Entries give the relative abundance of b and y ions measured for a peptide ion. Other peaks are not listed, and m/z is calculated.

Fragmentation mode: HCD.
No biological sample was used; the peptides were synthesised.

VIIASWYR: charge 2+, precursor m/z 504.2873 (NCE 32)
- 175.119; 4 <y1>
- 213.160; 32 <b2>
- 306.150; 1 <y4^2>
- 326.244; 4 <b3>
- 338.182; 2 <y2>
- 397.281; 1 <b4>
- 398.211; 1 <y6^2>
- 484.313; 1 <b5>
- 524.262; 4 <y3>
- 611.294; 23 <y4>
- 682.331; 47 <y5>
- 795.415; 100 <y6>
- 908.499; 6 <y7>

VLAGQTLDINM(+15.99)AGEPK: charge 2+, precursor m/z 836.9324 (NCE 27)
- 147.113; 36 <y1>
- 213.160; 53 <b2>
- 244.166; 70 <y2>
- 284.197; 14 <b3>
- 430.230; 18 <y4>
- 648.302; 17 <y6>
- 762.345; 100 <y7>
- 875.429; 21 <y8>
- 990.456; 61 <y9>
- 1103.540; 34 <y10>
- 1204.588; 63 <y11>
- 1389.668; 25 <y13>
- 1460.705; 28 <y14>

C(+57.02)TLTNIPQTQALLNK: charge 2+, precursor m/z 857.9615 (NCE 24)
- 147.113; 4 <y1>
- 261.156; 8 <y2>
- 262.086; 7 <b2>
- 374.240; 8 <y3>
- 375.170; 9 <b3>
- 476.217; 6 <b4>
- 487.324; 4 <y4>
- 506.793; 2 <y9^2>
- 558.361; 3 <y5>
- 590.260; 9 <b5>
- 686.420; 2 <y6>
- 703.344; 26 <b6>
- 787.467; 3 <y7>
- 800.397; 3 <b7>
- 915.526; 2 <y8>
- 1012.579; 100 <y9>
- 1125.663; 10 <y10>
- 1239.706; 11 <y11>
- 1340.753; 11 <y12>
- 1453.837; 2 <y13>

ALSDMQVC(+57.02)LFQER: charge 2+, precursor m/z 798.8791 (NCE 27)
- 175.119; 11 <y1>
- 185.128; 26 <b2>
- 272.160; 7 <b3>
- 304.162; 7 <y2>
- 387.187; 13 <b4>
- 432.220; 21 <y3>
- 518.228; 8 <b5>
- 540.269; 3 <y8^2>
- 579.289; 32 <y4>
- 646.286; 11 <b6>
- 692.373; 22 <y5>
- 745.355; 10 <b7>
- 852.403; 100 <y6>
- 905.386; 3 <b8>
- 951.472; 72 <y7>
- 1079.530; 52 <y8>
- 1210.571; 18 <y9>
- 1325.598; 13 <y10>
- 1412.630; 28 <y11>

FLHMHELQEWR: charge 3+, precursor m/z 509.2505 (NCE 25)
- 175.119; 5 <y1>
- 261.160; 11 <b2>
- 309.653; 3 <y4^2>
- 333.663; 7 <b5^2>
- 361.198; 19 <y2>
- 366.195; 3 <y5^2>
- 398.184; 22 <b6^2>
- 430.717; 1 <y6^2>
- 454.726; 17 <b7^2>
- 490.241; 21 <y3>
- 499.246; 9 <y7^2>
- 518.755; 10 <b8^2>
- 529.259; 2 <b4>
- 564.766; 21 <y8^2>
- 583.277; 7 <b9^2>
- 618.299; 35 <y4>
- 633.296; 100 <y9^2>
- 666.318; 7 <b5>
- 689.838; 17 <y10^2>
- 731.383; 15 <y5>
- 795.361; 9 <b6>
- 860.426; 8 <y6>
- 908.445; 3 <b7>
- 997.485; 9 <y7>
- 1128.526; 2 <y8>

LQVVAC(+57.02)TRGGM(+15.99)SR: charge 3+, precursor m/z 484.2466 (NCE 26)
- 175.119; 1 <y1>
- 242.150; 22 <b2>
- 341.218; 4 <b3>
- 470.708; 3 <y8^2>
- 506.227; 14 <y9^2>
- 555.761; 35 <y10^2>
- 605.295; 100 <y11^2>
- 669.324; 13 <y12^2>

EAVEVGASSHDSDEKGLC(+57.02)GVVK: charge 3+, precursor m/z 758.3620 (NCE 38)
- 147.113; 31 <y1>
- 201.087; 100 <b2>
- 246.181; 26 <y2>
- 300.155; 34 <b3>
- 429.198; 21 <b4>
- 562.302; 20 <y5>
- 722.348; 21 <y13^2>
- 732.407; 29 <y7>
- 844.899; 12 <y16^2>
- 860.502; 12 <y8>
- 873.410; 37 <y17^2>
- 922.944; 14 <y18^2>
- 987.465; 15 <y19^2>
- 1191.604; 12 <y11>
- 1306.631; 25 <y12>
- 1443.690; 11 <y13>

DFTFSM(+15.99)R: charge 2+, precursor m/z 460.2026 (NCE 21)
- 175.119; 7 <y1>
- 263.103; 44 <b2>
- 322.154; 3 <y2>
- 329.155; 18 <y5^2>
- 364.150; 19 <b3>
- 402.689; 3 <y6^2>
- 409.186; 29 <y3>
- 556.255; 49 <y4>
- 657.302; 100 <y5>

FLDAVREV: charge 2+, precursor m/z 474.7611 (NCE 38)
- 118.086; 1 <y1>
- 247.129; 1 <y2>
- 261.160; 6 <b2>
- 376.187; 4 <b3>
- 403.230; 10 <y3>
- 502.298; 10 <y4>
- 573.336; 56 <y5>
- 688.362; 100 <y6>
- 702.393; 5 <b6>
- 801.446; 21 <y7>

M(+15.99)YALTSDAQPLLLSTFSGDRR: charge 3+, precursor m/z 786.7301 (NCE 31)
- 166.114; 6 <y2^2>
- 175.119; 7 <y1>
- 311.106; 63 <b2>
- 331.220; 23 <y2>
- 382.143; 83 <b3>
- 495.227; 4 <b4>
- 590.299; 1 <y5>
- 681.380; 17 <y12^2>
- 745.410; 5 <y13^2>
- 780.928; 50 <y14^2>
- 838.442; 16 <y15^2>
- 881.958; 50 <y16^2>
- 925.449; 2 <y8>
- 932.482; 100 <y17^2>
- 989.024; 83 <y18^2>
- 1024.542; 62 <y19^2>
- 1038.533; 6 <y9>
- 1106.074; 6 <y20^2>
- 1361.754; 2 <y12>